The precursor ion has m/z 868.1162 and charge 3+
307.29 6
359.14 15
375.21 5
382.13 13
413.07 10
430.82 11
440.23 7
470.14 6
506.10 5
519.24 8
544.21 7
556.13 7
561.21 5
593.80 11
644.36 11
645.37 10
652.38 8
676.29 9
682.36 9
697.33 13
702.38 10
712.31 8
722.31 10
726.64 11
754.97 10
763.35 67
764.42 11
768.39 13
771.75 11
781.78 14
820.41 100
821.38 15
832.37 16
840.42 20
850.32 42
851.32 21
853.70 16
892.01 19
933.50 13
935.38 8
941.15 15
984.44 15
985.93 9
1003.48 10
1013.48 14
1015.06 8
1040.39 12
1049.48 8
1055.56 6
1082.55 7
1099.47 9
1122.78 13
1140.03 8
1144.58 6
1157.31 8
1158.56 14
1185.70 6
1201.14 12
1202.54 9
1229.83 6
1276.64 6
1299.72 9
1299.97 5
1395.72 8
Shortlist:
  LLSVGSSWLEGAVLEQIGPC(+57.02)FPSR, probability 0.90
Mods: carbamidomethylation on C20
Chemical formula: C117H184N30O35S
Monoisotopic mass: 2601.3261 Da
Precursor mass error: +0.3 ppm
Share of listed intensity explained: 38%
Bonds covered: 8 of 23
From protein: Cullin-7 (Cul7, Q8VE73)
Protein positions: 1255-1278
Measured neutral mass: 2601.327 Da
Residues the ladder does not order: L1-S7, W8-V13, L14-E15, P19-C20, P22-R24
Fragment matches: [(359.14, "y3"), (382.13, "y6++"), (644.36, "b7"), (652.38, "y11++"), (763.35, "y6"), (764.42, "y6 isotope"), (771.75, "b15++"), (820.41, "y7"), (821.38, "y7 isotope"), (892.01, "b17++"), (933.50, "y8"), (1049.48, "b20++"), (1055.56, "b10-NH3"), (1122.78, "b21++"), (1299.72, "b13")]

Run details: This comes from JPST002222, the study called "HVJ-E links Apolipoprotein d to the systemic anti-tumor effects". This one is from Mus musculus. Sample details: strain: B16F10; material: cells; genotype: Tet-inducible GFP-Apod. Enzymatic digestion was performed using trypsin. MS used: LTQ Orbitrap Elite. Low-resolution MS/MS; allow 0.5 m/z on fragment masses.